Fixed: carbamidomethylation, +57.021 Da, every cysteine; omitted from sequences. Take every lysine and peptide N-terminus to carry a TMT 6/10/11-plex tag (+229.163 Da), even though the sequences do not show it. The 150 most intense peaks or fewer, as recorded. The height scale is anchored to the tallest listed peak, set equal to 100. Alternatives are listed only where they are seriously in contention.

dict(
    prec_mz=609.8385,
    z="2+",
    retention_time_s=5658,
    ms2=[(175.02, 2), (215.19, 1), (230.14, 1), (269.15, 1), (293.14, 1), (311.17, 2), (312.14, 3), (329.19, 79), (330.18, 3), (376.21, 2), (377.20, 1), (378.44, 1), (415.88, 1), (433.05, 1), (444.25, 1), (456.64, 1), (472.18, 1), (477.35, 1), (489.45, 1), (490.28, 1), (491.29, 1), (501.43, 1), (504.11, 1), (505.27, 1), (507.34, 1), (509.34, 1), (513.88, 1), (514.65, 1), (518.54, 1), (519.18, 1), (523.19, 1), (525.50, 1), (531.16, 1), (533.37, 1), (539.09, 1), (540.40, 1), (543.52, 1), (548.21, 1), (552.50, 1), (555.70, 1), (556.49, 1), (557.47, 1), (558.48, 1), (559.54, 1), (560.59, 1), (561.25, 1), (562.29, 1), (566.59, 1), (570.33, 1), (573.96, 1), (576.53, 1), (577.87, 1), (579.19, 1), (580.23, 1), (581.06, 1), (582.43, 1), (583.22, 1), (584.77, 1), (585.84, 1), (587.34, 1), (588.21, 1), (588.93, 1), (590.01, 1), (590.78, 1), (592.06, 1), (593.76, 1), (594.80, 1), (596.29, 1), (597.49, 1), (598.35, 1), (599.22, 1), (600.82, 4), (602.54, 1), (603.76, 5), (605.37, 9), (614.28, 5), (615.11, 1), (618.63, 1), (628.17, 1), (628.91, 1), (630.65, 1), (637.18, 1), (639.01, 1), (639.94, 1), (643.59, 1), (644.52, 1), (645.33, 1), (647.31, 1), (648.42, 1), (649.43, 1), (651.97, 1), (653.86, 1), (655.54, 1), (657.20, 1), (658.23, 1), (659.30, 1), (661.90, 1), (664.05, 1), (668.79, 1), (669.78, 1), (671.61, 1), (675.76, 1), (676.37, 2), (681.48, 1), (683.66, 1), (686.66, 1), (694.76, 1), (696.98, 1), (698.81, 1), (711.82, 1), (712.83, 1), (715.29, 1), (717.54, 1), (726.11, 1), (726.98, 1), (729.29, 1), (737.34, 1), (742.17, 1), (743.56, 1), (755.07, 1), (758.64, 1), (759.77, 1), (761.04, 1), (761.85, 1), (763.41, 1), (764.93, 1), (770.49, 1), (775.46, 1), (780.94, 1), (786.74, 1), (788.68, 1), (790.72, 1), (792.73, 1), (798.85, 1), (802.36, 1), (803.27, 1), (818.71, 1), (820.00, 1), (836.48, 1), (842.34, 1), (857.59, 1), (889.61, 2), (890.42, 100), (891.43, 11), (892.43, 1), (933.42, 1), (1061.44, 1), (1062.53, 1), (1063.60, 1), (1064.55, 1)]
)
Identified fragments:
329.19: y3
614.28: y6
605.37: b3
890.42: b6
311.17: y3-18
312.14: y3-17
600.82: precursor-18^2
615.11: y6+i
891.43: b6+i
Top hit: FLDAVDPGR
Confidence in the match: 99%
Alternatives: -
Modified residues: only the fixed ones; Theoretical neutral mass: 1217.6607 Da; Explained intensity: 69%; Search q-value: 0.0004; Precursor neutral mass: 1217.662 Da

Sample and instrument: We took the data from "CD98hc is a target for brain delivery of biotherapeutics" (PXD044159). Species of origin: Homo sapiens. Proteins were cut into peptides with trypsin. Run on Orbitrap Fusion, fragmented with CID. Fragments were measured at unit resolution, so match them within 0.5 m/z.